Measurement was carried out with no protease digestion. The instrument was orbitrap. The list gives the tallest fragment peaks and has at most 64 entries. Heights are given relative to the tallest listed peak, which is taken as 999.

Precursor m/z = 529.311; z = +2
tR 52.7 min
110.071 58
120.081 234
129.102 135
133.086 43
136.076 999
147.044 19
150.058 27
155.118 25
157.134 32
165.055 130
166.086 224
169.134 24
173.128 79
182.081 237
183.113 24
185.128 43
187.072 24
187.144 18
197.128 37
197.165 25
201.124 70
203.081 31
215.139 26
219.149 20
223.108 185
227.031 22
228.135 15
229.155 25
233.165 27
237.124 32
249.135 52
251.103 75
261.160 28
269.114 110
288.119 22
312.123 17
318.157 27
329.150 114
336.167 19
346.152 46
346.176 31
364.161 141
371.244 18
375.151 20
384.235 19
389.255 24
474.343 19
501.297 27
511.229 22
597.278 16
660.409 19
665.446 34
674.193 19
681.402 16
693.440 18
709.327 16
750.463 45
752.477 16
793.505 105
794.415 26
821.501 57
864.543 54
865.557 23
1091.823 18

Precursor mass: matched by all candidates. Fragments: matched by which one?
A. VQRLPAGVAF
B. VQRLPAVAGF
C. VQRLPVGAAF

C, i.e. VQRLPVGAAF.

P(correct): 0.99
Annotated peaks:
| m/z | ion |
|---|---|
| 120.08 | Imm-F |
| 166.09 | y1 |
| 793.51 | a8 |
| 821.50 | b8 |
| 750.46 | b7 |
| 665.45 | a6 |
| 237.12 | y2 |
| 384.24 | b3 |
| 693.44 | b6 |
| 228.14 | b2 |